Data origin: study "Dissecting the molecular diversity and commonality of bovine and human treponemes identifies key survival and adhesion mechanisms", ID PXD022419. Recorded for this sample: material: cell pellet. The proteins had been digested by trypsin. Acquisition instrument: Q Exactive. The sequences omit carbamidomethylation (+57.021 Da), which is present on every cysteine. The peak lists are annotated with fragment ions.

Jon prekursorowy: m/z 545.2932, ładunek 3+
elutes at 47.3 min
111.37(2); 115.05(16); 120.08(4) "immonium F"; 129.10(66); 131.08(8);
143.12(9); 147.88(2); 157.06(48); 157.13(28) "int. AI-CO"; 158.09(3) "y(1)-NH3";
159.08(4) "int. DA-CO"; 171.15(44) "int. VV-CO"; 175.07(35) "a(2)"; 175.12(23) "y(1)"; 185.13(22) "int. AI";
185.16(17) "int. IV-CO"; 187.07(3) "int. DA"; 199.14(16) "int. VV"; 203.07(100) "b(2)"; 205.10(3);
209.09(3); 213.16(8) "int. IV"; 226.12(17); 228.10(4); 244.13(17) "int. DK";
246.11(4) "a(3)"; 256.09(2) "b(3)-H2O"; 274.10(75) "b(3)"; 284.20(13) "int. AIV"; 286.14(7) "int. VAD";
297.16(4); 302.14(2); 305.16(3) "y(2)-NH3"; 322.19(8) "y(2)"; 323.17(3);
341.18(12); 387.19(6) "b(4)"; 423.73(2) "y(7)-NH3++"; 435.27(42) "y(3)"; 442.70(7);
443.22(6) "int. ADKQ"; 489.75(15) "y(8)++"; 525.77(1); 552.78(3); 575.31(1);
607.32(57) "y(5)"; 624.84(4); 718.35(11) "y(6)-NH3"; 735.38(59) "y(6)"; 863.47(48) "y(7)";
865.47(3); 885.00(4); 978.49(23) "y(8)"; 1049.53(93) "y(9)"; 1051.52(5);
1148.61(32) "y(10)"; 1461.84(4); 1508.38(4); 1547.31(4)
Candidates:
1. SDAIVVADKQGDLFR | 99%
Elemental formula: C71H116N20O24; Error: +6.5 ppm; Explained intensity: 78%; Backbone bonds with an ion: 12 of 14; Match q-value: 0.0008; Precursor neutral mass: 1632.858 Da; Stretches of unproven order: S1-D2, G11-D12